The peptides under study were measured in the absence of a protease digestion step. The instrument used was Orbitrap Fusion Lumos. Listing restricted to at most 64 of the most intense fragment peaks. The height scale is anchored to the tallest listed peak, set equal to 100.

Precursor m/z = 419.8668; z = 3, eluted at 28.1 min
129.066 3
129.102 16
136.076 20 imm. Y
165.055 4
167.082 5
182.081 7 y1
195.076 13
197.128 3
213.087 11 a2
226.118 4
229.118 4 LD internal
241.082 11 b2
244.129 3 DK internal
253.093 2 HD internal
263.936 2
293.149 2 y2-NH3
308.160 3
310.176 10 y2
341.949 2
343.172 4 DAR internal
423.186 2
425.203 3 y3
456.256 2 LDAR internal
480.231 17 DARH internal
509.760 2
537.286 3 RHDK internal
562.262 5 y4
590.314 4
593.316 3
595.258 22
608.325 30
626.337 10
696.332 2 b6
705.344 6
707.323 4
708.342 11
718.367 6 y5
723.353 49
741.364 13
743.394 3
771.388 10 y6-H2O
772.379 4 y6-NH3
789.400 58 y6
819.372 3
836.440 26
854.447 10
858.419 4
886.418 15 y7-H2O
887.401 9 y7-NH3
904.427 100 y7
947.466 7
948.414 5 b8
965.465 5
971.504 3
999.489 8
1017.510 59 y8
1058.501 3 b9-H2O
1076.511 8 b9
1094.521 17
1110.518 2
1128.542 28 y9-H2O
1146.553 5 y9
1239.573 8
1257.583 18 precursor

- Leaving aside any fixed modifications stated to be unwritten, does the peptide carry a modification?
  Yes. Reportable: cyclisation to pyroglutamate on the N-terminus.

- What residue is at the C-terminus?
  Tyrosine, symbol Y.

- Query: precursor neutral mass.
  The expression (m/z − 1.00728) × 3 evaluates to 1256.579 Da.

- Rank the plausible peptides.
  (pyro)-QELDARHDKY
Conf.: very strong, 99%

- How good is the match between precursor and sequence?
  The expected m/z is 419.8668, making the error 0.0 ppm.

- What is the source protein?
  Translin-associated protein X (TSNAX, Q99598), residues 44 to 53.

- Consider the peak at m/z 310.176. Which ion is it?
  The ion y2 gives the peak at m/z 310.176; it corresponds to the last 2 residues (KY), charge 1+.